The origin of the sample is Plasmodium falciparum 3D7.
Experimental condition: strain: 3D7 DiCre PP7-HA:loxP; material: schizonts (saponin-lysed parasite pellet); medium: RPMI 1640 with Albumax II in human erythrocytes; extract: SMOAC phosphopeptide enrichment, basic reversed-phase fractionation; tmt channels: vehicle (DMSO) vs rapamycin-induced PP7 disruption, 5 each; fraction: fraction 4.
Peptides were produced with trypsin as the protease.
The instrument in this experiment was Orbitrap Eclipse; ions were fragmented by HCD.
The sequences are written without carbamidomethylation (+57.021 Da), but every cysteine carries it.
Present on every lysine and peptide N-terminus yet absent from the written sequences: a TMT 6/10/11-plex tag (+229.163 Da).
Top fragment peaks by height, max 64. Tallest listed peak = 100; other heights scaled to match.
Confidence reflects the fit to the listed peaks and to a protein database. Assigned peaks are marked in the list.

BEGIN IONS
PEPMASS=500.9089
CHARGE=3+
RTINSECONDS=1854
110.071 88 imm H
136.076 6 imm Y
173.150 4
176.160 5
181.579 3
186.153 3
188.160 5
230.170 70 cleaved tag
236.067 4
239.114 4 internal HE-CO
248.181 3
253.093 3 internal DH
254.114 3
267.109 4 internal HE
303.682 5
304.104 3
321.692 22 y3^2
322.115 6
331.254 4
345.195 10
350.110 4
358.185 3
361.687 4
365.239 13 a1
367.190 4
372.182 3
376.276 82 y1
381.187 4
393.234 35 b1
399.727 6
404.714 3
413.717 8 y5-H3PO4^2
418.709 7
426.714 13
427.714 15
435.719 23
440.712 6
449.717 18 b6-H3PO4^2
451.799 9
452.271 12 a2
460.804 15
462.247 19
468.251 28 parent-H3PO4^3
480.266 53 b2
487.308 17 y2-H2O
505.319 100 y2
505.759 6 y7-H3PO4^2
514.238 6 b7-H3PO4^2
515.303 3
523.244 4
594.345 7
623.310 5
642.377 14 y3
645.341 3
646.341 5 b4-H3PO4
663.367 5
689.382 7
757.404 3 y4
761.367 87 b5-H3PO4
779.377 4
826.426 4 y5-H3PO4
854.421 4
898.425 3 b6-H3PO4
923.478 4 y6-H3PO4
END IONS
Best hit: YSPS[Phospho]DHEK (prob. 0.98)
Modifications: phosphorylation on S4
Precursor error: -1.0 ppm
Intensity explained: 75%
Bond coverage: 6 of 7
Source protein: Ubiquitin carboxyl-terminal hydrolase 1, putative (PF3D7_0104300, Q8I296)
Organism: Plasmodium falciparum
Observed mass: 1499.705 Da
Order taken from the database: P3-S4